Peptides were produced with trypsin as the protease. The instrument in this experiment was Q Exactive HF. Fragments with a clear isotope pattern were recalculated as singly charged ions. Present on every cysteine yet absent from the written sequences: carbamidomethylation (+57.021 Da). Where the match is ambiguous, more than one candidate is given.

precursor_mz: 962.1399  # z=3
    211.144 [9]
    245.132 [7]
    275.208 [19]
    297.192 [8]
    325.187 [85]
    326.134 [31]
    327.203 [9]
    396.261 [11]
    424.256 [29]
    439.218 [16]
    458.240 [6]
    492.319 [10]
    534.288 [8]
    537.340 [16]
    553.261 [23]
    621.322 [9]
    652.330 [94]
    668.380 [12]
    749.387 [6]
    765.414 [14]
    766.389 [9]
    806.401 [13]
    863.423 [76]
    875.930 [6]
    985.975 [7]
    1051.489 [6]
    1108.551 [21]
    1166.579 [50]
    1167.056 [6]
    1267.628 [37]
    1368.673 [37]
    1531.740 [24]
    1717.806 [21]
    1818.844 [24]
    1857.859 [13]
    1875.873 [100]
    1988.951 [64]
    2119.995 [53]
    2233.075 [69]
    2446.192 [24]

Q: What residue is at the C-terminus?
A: Lysine [K].

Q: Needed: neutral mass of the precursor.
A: 2883.398 Da. Working: subtract the proton mass 1.00728 from the m/z, then multiply by 3.

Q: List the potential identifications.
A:
1) [Acetyl]-GEPLNVLMIGTGEYTTGFVGGGASGSDKK (0.99)

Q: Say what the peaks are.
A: 211.144 -> PL internal; 245.132 -> LM internal; 275.208 -> y2; 325.187 -> PLN internal; 326.134 -> b3; 327.203 -> LNV internal; 424.256 -> PLNV internal; 439.218 -> b4; 458.240 -> NVLM internal; 534.288 -> y5; 537.340 -> PLNVL internal; 553.261 -> b5; 621.322 -> y6; 652.330 -> b6; 668.380 -> PLNVLM internal; 765.414 -> b7; 806.401 -> y9; 863.423 -> y10; 985.975 -> y21-H2O^2; 1051.489 -> y22-H2O^2; 1166.579 -> y13; 1267.628 -> y14; 1368.673 -> y15; 1531.740 -> y16; 1717.806 -> y18; 1818.844 -> y19; 1857.859 -> y20-H2O; 1875.873 -> y20; 1988.951 -> y21; 2119.995 -> y22; 2233.075 -> y23; 2446.192 -> y25